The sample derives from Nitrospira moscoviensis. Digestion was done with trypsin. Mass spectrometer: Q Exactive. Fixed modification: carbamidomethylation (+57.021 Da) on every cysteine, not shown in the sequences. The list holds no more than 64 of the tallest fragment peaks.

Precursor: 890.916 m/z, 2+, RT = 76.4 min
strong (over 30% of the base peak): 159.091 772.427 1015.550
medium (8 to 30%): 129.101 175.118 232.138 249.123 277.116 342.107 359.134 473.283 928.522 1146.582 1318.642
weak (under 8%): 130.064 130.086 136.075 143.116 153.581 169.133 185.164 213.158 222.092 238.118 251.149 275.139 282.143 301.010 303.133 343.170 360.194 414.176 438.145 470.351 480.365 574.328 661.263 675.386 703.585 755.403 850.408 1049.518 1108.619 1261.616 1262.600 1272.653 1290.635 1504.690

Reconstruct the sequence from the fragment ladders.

Converting the precursor at m/z 890.916 (2+) to neutral mass gives 1779.817 Da.

With water plus a proton (19.018) as the starting point, the y ladder from the C-terminus reads:
y1 175.118: +156.100 = R
y2 232.138: +57.020 = G
y3 360.194: +128.056 = Q
y4 473.283: +113.089 = L/I
y5 574.328: +101.045 = T
y6 675.386: +101.058 = T
y7 772.427: +97.041 = P
y? 928.522: +156.095 = maybe R, or G + V; order not shown
y? 1015.550: +87.028 = S
y? 1146.582: +131.032 = M
y? 1261.616: +115.034 = D
y? 1318.642: +57.026 = G
Delta (MH+ - last y): 462.18 = a gap of unknown composition

What the steps support is [gap 462.18]GDMS[gap 156.095]PTTLQGR; they leave the rest open. Read L as L or I.

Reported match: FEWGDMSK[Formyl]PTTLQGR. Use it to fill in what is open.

462.18: FEW, 462.190 by calculation
156.095: K[Formyl], 156.090 by calculation
Total: 1779.825 Da calculated, 1779.817 Da from the precursor.

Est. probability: 90%
Fragment annotation: 159.09 = imm. W; 175.12 = y_1; 232.14 = y_2; 249.12 = a_2; 277.12 = b_2; 343.17 = y_3-NH3; 359.13 = WGD internal; 360.19 = y_3; 473.28 = y_4; 574.33 = y_5; 675.39 = y_6; 755.40 = y_7-NH3; 772.43 = y_7; 928.52 = y_8; 1015.55 = y_9; 1146.58 = y_10; 1261.62 = y_11; 1318.64 = y_12; 1504.69 = y_13